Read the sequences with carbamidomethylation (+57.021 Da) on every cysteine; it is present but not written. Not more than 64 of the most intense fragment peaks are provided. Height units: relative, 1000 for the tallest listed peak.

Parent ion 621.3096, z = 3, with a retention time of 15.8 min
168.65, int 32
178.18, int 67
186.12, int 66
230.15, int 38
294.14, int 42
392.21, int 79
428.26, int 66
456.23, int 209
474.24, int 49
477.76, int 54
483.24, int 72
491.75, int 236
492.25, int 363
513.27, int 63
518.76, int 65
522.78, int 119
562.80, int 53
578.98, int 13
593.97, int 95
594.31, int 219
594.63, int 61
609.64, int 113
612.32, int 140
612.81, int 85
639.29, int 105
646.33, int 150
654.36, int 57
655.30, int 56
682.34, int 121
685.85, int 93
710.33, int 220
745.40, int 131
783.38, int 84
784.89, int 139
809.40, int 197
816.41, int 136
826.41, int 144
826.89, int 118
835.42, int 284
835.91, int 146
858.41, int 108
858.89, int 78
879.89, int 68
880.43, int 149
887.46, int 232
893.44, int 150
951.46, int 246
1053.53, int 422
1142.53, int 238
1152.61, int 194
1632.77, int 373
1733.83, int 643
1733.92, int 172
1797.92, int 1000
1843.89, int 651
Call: KTDVTHTQAAVAM[Oxidation]PTM[Oxidation]K
Confidence in the match: 0.99
Lower-ranked matches: none close
Chemical formula: C77H132N22O27S2
Explained intensity: 51%
Bond coverage: 12 of 16
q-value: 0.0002
Neutral mass: 1860.907 Da
Residues whose order the peaks leave open: D3-H6, P14-T15
Fragment assignments:
ion	m/z
b2+	230.15
y2+	294.14
b7++	392.21
b8++	456.23
y4-H2O+	474.24
b9-NH3++	483.24
b9++	491.75
y4+	492.25
b10-NH3++	518.76
b12++	612.32
y5+	639.29
a6+	654.36
b6+	682.34
b13++	685.85
y6+	710.33
y7-CH4SO+	745.40
b15++	784.89
y7+	809.40
b16++	858.41
y16-NH3++	858.89
y8+	880.43
b8-H2O+	893.44
y9+	951.46
b10+	1053.53
b11+	1152.61
y15+	1632.77
y16+	1733.83

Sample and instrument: Taxon: Drosophila melanogaster. Sample details: strain: S2 cells; material: nuclear extract; extract: immunoprecipitation eluate. The peptides result from digestion with trypsin. Spectra from Orbitrap Fusion Lumos.